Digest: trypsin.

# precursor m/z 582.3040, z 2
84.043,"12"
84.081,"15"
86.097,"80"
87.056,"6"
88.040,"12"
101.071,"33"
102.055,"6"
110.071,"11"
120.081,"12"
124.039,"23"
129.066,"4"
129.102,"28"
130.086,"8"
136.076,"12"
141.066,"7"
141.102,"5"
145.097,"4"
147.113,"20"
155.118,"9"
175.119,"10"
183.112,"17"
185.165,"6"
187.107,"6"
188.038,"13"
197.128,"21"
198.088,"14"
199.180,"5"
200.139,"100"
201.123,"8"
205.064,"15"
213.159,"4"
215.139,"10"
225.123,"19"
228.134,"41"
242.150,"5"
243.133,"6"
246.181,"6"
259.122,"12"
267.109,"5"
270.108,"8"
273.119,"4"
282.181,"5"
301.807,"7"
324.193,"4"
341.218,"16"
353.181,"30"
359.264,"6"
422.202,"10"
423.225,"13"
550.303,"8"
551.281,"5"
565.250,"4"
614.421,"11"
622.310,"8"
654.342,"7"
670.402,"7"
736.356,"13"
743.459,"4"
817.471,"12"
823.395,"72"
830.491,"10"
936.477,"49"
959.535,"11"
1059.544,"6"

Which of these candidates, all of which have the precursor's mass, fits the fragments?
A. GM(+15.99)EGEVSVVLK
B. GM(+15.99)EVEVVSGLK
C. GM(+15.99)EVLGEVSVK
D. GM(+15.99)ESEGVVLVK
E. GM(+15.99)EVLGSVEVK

Option D: GM(+15.99)ESEGVVLVK. In terms of matched b and y ions, the counts are 5 for A, 4 for B, 5 for C, 8 for D and 5 for E.

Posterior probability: 95%
Marked peaks: 84.04 -> imm(E-H2O) | 84.08 -> imm(K-NH3) | 86.10 -> imm(L/I) | 102.06 -> imm(E) | 129.10 -> y1-H2O | 130.09 -> y1-NH3 | 141.07 -> b2-CH4SO | 147.11 -> y1 | 205.06 -> b2 | 246.18 -> y2 | 270.11 -> b3-CH4SO | 359.26 -> y3 | 550.30 -> precursor-CH4SO++ | 614.42 -> y6 | 743.46 -> y7 | 830.49 -> y8 | 959.54 -> y9
Probable co-eluting peptide: NLISNAQFEK, 2+, precursor 582.31. Ions: 228.13 -> b2 | 341.22 -> b3 | 423.23 -> y3 | 551.28 -> y4 | 736.36 -> y6 | 823.40 -> y7 | 936.48 -> y8